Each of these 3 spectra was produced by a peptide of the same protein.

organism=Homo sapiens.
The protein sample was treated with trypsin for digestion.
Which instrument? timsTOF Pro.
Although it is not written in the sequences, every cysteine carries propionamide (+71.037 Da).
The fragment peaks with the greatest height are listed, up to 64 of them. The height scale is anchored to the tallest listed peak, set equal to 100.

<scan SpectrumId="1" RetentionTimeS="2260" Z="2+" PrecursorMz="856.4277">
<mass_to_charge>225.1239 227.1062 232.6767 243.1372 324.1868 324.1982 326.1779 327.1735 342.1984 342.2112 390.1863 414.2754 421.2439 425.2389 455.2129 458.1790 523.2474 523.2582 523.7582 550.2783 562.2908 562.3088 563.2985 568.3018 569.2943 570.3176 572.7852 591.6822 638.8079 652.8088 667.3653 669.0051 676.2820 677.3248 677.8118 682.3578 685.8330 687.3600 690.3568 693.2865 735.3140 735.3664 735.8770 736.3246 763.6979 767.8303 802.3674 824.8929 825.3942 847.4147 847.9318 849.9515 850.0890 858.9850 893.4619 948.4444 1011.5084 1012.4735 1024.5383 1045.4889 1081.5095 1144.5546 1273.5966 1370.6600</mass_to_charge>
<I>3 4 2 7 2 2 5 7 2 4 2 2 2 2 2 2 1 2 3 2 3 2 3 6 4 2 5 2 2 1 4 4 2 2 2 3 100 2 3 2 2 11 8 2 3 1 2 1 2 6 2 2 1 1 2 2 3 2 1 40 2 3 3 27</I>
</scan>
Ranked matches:
1. ELVPEVPEEQGSKDR, firm
Peaks accounted for:
ion	m/z
b2-H2O	225.1239
b2	243.1372
b3-H2O	324.1868
b3	342.1984
b4-H2O	421.2439
internal-VPEV	425.2389
internal-EVPE	455.2129
y9++	523.2474
b5-H2O	550.2783
y5	562.2908
b5	568.3018
y10++	572.7852
b6	667.3653
y12-NH3++	677.3248
y12++	685.8330
y6	690.3568
y13++	735.3664
y7-NH3	802.3674
precursor-H2O++	847.4147
precursor-NH3++	847.9318
b8	893.4619
y8	948.4444
y9	1045.4889
y10	1144.5546
y11	1273.5966
y12	1370.6600

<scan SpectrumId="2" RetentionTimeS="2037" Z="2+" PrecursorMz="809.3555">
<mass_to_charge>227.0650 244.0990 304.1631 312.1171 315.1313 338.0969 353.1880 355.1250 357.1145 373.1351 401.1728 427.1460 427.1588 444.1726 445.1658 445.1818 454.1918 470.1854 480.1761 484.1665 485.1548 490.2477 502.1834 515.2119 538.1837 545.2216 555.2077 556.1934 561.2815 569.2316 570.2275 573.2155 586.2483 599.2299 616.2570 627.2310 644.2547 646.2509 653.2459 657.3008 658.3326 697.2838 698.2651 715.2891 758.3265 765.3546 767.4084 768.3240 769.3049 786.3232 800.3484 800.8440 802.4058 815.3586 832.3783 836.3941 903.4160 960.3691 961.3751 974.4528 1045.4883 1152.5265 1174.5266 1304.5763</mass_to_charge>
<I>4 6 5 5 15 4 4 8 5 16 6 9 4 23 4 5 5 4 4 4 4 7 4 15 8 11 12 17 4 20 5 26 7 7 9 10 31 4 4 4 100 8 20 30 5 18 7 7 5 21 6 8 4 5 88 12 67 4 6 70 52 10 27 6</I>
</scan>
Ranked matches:
1. AENEEAAACPAWER, firm
Peaks accounted for:
ion	m/z
y2	304.1631
b3	315.1313
internal-ENE-H2O	355.1250
internal-ENE	373.1351
b4-NH3	427.1460
b4	444.1726
y3	490.2477
a5	545.2216
b5-H2O	555.2077
b5-NH3	556.1934
y4	561.2815
b5	573.2155
a6	616.2570
b6-NH3	627.2310
b6	644.2547
y5	658.3326
b7-H2O	697.2838
b7-NH3	698.2651
b7	715.2891
b8-H2O	768.3240
b8-NH3	769.3049
b8	786.3232
precursor-H2O++	800.3484
precursor-NH3++	800.8440
y6-NH3	815.3586
y6	832.3783
y7	903.4160
b9	960.3691
y8	974.4528
y9	1045.4883
y10	1174.5266

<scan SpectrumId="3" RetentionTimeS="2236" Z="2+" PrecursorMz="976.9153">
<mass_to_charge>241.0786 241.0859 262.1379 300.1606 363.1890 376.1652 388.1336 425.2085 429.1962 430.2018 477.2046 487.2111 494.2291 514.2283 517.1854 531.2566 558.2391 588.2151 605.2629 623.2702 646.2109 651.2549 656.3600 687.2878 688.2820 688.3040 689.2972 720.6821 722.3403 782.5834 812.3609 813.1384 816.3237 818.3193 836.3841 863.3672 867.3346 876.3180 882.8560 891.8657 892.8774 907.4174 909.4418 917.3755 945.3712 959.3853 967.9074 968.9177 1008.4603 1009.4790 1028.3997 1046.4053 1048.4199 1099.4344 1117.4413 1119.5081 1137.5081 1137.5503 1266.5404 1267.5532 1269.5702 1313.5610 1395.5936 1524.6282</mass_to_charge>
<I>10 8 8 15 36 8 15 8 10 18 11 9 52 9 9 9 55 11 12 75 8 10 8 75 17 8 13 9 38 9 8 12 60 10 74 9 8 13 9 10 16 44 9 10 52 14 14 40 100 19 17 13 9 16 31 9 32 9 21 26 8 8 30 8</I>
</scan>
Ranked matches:
1. AVEEEEEETANVEMSEK, firm
Peaks accounted for:
ion	m/z
b3	300.1606
y3	363.1890
internal-EEE	388.1336
b4	429.1962
y4-NH3	477.2046
y4	494.2291
b5	558.2391
y5-H2O	605.2629
y5	623.2702
b6	687.2878
y12-H2O++	689.2972
y6	722.3403
b7	816.3237
y7	836.3841
y15-H2O++	882.8560
y15++	891.8657
y8	907.4174
a8	917.3755
b8	945.3712
precursor-H2O++	967.9074
y9	1008.4603
b9-H2O	1028.3997
b9	1046.4053
b10-H2O	1099.4344
b10	1117.4413
y10-H2O	1119.5081
y10	1137.5081
y11	1266.5404
y11 isotope	1267.5532
b12-NH3	1313.5610
y12	1395.5936
y13	1524.6282

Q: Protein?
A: Microtubule-associated protein 1A (MAP1A, P78559).